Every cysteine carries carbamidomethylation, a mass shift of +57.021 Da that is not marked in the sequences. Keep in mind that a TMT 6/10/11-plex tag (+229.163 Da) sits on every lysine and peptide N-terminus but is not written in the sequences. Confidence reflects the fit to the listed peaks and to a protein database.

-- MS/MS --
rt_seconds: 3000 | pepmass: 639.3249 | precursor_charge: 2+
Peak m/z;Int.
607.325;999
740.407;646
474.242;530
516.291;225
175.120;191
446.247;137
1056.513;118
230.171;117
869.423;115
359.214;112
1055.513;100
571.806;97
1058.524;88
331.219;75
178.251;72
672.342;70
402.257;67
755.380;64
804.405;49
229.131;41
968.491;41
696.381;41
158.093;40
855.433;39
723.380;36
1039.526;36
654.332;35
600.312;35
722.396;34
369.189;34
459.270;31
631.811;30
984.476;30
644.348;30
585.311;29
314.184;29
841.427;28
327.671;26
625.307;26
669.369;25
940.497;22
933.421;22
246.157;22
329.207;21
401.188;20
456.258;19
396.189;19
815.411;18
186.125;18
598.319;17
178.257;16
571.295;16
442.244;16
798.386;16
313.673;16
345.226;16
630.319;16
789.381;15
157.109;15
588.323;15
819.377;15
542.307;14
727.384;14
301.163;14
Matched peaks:
175.120,y1+ +R
246.157,y2+ +A
345.226,y3+ +V
459.270,y4+ +N
804.405,y7+ +PTM(+15.99)
359.214,b1+ +E
474.242,b2+ +D
571.295,b3+ +P
672.342,b4+ +T
819.377,b5+ +M(+15.99)
933.421,b6+ +N
157.109,y1-H2O+
158.093,y1-NH3+
229.131,y2-NH3+
442.244,y4-NH3+
542.307,y5-CH4SO+
740.407,y7-CH4SO+
855.433,y8-CH4SO+
654.332,b4-H2O+
755.380,b5-CH4SO+
869.423,b6-CH4SO+
968.491,b7-CH4SO+
1039.526,b8-CH4SO+
331.219,a1+
446.247,a2+
644.348,a4+
607.325,parent-CH4SO++
630.319,parent-H2O++
230.171,intact tag
ID: EDPTM(+15.99)NVAR
Match confidence: 0.99
Modified residues: oxidation on M5
Molecular formula: C49[13C]4H89N14[15N]O19S
Error: +5.3 ppm
From protein: 4-phytase (Dhaf_0453, B8G1Z7)
Location: 444-452
Termini: one end was not made by the enzyme
Order not shown by the fragments: none

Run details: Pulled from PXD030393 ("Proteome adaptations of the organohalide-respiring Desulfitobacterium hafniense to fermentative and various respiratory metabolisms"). The origin of the sample is Desulfitobacterium hafniense DCB-2. Conditions of this sample: strain: DCB-2; material: cells; extract: OFF-Gel peptide fraction; fraction: 01. Protein digestion was performed with trypsin. The fragmentation method was HCD, and the measurements were made on Orbitrap Fusion Lumos.